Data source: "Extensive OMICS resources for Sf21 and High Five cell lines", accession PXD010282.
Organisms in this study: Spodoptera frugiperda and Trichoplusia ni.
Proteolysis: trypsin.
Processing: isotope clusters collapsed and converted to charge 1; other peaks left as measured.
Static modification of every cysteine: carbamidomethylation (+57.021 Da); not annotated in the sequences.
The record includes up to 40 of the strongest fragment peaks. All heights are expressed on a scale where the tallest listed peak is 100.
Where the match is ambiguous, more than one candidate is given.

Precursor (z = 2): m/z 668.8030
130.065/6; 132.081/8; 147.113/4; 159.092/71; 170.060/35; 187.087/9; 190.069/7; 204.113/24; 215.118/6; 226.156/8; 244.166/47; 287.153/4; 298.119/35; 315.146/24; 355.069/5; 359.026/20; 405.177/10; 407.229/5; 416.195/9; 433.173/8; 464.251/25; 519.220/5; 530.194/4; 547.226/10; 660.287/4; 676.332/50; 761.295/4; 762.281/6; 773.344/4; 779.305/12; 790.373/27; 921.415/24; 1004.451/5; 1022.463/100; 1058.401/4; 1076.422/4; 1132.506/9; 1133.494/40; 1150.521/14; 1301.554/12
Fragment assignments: y1 = 147.113 | imm(W) = 159.092 | y2-H2O = 226.156 | y2 = 244.166 | a2 = 287.153 | b2-NH3 = 298.119 | b2 = 315.146 | y3 = 407.229 | b3 = 416.195 | int PDGY = 433.173 | y4 = 464.251 | prec-NH3 2+ = 660.287 | y6 = 676.332 | y7-NH3 = 773.344 | y7 = 790.373 | y8 = 921.415 | y9-H2O = 1004.451 | y9 = 1022.463 | b9-NH3 = 1076.422 | y10-H2O = 1132.506 | y10-NH3 = 1133.494 | y10 = 1150.521
Proposed peptide: WQTMNPDGYPK
Posterior probability: 99%
Modifications: none
Precursor mass error: -0.2 ppm
Explained intensity: 74%
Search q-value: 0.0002
Neutral mass: 1335.591 Da